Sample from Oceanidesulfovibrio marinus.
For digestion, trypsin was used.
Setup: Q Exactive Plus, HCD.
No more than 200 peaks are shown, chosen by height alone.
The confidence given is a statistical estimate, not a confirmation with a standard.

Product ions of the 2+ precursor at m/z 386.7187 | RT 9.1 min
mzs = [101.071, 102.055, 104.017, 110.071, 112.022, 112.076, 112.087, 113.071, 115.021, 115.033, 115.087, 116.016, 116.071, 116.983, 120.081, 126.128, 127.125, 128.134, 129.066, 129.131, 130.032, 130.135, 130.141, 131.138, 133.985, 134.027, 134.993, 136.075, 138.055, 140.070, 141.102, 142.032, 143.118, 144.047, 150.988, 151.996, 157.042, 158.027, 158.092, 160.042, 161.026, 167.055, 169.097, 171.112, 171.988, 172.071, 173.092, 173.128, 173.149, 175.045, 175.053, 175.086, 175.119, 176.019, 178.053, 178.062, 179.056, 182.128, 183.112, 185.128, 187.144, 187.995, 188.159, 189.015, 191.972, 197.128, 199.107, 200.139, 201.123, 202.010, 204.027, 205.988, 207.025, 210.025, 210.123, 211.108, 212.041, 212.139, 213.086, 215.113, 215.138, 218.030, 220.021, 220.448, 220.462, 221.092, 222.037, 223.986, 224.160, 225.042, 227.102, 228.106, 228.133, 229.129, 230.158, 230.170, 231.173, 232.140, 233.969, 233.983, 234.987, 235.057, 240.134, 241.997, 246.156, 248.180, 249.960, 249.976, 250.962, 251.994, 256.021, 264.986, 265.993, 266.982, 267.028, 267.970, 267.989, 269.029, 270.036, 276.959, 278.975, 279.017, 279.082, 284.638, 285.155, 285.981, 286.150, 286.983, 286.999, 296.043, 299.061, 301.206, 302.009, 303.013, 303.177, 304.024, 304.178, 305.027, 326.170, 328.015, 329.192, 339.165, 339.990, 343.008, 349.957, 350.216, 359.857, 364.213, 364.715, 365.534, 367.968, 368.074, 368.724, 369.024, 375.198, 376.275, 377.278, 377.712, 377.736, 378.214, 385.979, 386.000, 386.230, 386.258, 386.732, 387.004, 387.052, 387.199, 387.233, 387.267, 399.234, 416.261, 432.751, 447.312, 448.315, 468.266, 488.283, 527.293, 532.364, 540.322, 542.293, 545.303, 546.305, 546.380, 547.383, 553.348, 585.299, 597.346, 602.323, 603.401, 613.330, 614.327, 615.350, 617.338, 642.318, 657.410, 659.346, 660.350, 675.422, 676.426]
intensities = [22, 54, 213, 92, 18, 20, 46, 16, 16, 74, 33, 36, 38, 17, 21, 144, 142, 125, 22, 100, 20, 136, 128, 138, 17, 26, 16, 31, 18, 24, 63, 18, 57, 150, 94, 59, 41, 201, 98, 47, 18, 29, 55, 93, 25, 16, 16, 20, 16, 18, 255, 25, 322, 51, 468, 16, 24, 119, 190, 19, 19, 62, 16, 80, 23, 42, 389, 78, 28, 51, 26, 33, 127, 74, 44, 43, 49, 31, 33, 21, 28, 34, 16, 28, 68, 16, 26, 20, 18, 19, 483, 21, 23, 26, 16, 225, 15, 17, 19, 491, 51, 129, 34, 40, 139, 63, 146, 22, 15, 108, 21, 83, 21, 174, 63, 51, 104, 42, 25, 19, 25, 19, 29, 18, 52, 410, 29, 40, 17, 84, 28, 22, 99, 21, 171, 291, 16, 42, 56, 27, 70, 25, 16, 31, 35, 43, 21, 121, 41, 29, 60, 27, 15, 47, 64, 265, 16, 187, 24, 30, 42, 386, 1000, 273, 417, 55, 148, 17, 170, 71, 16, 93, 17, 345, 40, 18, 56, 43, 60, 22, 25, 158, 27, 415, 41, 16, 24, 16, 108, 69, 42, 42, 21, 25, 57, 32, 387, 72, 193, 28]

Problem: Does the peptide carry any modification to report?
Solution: The answer is no.

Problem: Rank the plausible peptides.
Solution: IGNLEAR
Estimated probability: 0.99

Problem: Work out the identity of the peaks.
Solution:
m/z 659.346: y6
m/z 175.119: y1
m/z 377.712: precursor-H2O++
m/z 126.128: reporter
m/z 127.125: reporter
m/z 246.156: y2
m/z 131.138: reporter
m/z 130.135: reporter
m/z 130.141: reporter
m/z 128.134: reporter
m/z 602.323: y5
m/z 129.131: reporter
m/z 158.092: y1-NH3
m/z 171.112: b2
m/z 660.350: y6 M+1
m/z 375.198: y3
m/z 143.118: a2
m/z 642.318: y6-NH3
m/z 488.283: y4
m/z 102.055: imm(E)
m/z 285.155: b3
m/z 112.087: imm(R-NH3)
m/z 378.214: precursor-H2O++ M+1
m/z 229.129: y2-NH3
m/z 585.299: y5-NH3

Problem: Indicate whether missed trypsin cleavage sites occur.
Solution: There are none.

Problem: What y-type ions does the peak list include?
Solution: y1, y2, y3, y4, y5 and y6.

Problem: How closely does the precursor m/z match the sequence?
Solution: From the calculated m/z, 386.7192, an error of -1.4 ppm follows.

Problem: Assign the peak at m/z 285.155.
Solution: The peak at m/z 285.155 comes from b3, that is, the first 3 residues (IGN), charge 1+.